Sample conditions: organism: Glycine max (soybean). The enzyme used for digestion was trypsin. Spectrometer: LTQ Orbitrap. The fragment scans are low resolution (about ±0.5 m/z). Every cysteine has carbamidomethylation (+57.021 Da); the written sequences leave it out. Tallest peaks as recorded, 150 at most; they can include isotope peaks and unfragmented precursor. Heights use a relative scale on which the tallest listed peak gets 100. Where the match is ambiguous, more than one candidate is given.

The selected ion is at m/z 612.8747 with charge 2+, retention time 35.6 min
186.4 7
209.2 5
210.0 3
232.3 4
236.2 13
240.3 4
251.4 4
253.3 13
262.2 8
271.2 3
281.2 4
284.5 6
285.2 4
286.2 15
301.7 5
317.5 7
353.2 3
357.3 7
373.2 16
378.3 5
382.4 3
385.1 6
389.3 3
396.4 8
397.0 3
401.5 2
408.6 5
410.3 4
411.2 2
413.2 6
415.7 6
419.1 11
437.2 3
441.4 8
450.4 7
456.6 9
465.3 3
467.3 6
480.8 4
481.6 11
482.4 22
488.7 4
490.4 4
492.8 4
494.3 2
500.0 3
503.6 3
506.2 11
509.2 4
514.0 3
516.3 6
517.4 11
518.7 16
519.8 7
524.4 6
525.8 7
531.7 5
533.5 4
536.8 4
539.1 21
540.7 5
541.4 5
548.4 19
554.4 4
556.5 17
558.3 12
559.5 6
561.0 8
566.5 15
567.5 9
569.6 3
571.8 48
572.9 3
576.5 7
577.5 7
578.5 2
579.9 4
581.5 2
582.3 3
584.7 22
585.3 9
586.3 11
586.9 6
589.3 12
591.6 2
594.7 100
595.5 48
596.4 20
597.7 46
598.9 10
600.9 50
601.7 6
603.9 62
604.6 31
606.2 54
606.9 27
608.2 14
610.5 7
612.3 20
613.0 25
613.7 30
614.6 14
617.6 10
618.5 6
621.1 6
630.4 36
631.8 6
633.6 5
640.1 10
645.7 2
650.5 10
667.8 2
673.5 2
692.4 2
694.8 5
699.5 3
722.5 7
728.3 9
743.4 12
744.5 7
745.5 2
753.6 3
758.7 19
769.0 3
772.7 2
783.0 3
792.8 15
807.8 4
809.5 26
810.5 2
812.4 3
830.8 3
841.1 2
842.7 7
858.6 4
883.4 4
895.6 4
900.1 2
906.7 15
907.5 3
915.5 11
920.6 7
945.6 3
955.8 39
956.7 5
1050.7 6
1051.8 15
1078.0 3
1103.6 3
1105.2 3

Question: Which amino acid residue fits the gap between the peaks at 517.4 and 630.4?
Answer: For a gap of 113.0, the match is leucine or isoleucine (L/I), with residue mass 113.1.

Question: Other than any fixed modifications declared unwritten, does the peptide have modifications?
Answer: No.

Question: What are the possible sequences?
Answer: LRPDLLVVGSR
How sure: confident
Other possibilities: none in contention

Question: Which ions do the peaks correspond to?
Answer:
262.2	y2
517.4	y5
630.4	y6
743.4	y7
858.6	y8
955.8	y9
556.5	y10^2
482.4	b4
906.7	b8
1050.7	b10
253.3	b2-NH3
465.3	b4-NH3
577.5	b5-H2O
603.9	parent-H2O^2
744.5	y7 isotope
907.5	b8 isotope
956.7	y9 isotope

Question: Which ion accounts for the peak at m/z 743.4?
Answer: The ion y7 accounts for m/z 743.4: the last 7 residues (LLVVGSR), charge 1+.

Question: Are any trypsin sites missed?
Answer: No missed sites.

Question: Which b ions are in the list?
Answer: b4, b8 and b10.